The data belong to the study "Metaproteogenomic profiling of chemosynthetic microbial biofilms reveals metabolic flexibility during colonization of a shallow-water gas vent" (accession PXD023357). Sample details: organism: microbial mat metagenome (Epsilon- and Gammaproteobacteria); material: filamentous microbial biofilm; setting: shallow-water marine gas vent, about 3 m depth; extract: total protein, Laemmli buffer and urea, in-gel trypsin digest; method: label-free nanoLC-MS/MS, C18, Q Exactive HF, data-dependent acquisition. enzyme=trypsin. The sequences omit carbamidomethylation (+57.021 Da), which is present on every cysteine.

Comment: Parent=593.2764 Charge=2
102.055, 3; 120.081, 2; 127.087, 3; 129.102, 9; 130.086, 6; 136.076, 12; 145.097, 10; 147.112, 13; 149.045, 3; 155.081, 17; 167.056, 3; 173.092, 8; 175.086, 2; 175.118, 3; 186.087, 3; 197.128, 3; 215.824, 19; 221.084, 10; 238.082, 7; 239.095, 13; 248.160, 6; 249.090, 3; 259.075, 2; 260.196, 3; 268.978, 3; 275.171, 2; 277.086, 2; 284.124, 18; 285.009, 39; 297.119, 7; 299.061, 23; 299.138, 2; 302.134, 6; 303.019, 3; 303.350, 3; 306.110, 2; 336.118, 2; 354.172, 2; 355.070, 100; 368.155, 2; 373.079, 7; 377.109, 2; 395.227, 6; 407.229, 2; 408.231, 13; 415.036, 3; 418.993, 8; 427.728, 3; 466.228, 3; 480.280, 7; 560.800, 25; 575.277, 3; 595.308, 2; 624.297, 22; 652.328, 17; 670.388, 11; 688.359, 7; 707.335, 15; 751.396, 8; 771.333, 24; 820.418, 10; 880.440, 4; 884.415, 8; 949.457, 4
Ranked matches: {"ATEIM(+15.99)GGDFTK": "99%"}
Modifications: oxidation on M5 | Elemental formula: C50H80N12O19S | Calculated monoisotopic mass: 1184.5383 Da | Measured neutral mass: 1184.538 Da
Fragment assignments:
102.06  Imm-E
120.08  Imm-F
129.10  y1-H2O
130.09  y1-NH3
145.10  a2
147.11  y1
155.08  b2-H2O
173.09  b2
248.16  y2
284.12  b3-H2O
302.13  b3
377.11  int M(+15.99)GGD
395.23  y3
624.30  y6
707.34  y7-CH4SO
771.33  y7
820.42  y8-CH4SO
884.42  y8
949.46  y9-CH4SO